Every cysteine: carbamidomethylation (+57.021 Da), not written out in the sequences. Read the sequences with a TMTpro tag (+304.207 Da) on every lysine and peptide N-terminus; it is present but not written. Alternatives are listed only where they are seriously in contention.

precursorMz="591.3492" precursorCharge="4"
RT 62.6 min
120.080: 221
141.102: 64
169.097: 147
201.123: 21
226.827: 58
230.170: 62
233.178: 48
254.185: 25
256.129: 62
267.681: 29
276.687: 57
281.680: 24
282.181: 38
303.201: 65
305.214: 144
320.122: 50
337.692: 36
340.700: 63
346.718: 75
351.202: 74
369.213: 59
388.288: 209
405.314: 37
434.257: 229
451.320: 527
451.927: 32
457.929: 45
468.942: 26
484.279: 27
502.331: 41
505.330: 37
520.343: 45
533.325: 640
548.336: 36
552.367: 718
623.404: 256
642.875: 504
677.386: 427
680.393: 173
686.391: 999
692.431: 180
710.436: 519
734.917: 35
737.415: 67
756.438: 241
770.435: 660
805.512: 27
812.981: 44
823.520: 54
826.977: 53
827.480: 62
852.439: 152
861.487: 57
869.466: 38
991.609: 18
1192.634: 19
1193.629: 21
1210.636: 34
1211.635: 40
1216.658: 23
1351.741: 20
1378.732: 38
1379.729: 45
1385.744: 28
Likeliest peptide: EVFGDKSPAISATK - firm
Modified residues: only the fixed ones
Elemental formula: C88[13C]21H179N19[15N]6O31
Error: -2.1 ppm
Matched intensity: 85%
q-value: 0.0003
Order not fixed by the main ion series: none
Identified fragments: 120.08 immonium F; 141.10 internal PA-CO; 169.10 internal PA; 201.12 internal IS; 256.13 internal SPA; 267.68 y2-H2O²⁺; 276.69 y2²⁺; 282.18 internal PAI; 303.20 y3-H2O²⁺; 305.21 whole tag; 320.12 internal FGD; 346.72 y4-H2O²⁺; 369.21 internal SPAI; 434.26 b1; 451.32 y1; 502.33 internal KS-H2O; 505.33 a2; 520.34 internal KS; 533.33 b2; 548.34 internal DK; 552.37 y2; 623.40 y3; 642.88 b6²⁺; 677.39 b7-H2O²⁺; 680.39 b3; 686.39 b7²⁺; 692.43 y4-H2O; 710.44 y4; 734.92 b8²⁺; 737.42 b4; 770.44 b9²⁺; 805.51 y5-H2O; 823.52 y5; 826.98 b10²⁺; 827.48 b10²⁺ M+1; 852.44 b5; 861.49 b11-H2O²⁺; 991.61 y7

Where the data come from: The protein sample was treated with trypsin for digestion. Acquisition instrument: Orbitrap Fusion Lumos.